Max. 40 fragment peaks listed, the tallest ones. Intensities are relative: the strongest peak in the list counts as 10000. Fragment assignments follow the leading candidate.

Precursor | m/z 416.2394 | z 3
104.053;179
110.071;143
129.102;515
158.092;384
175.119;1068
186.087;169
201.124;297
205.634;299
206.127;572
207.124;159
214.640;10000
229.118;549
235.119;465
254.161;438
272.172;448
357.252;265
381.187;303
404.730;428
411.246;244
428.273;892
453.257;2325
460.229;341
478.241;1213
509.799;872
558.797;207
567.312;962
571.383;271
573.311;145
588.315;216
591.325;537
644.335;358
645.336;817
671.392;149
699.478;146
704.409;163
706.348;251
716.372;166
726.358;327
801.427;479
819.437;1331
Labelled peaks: 110.071 is immonium H; 158.092 is y1-NH3; 175.119 is y1; 207.124 is a2; 235.119 is b2; 591.325 is b5
Ranking:
#1 HPLSREAPLAR [more likely than not]
Observed mass: 1245.696 Da

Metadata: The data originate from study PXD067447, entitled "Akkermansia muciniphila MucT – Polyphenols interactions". Origin (species): Akkermansia muciniphila ATCC BAA-835. Experimental condition: strain: MucT (ATCC BAA-835); material: cells; medium: basal medium; treatment: vehicle control; time: 12 h. Digestion of the proteins employed trypsin. Fragmentation by HCD; spectra measured on Orbitrap Exploris 480.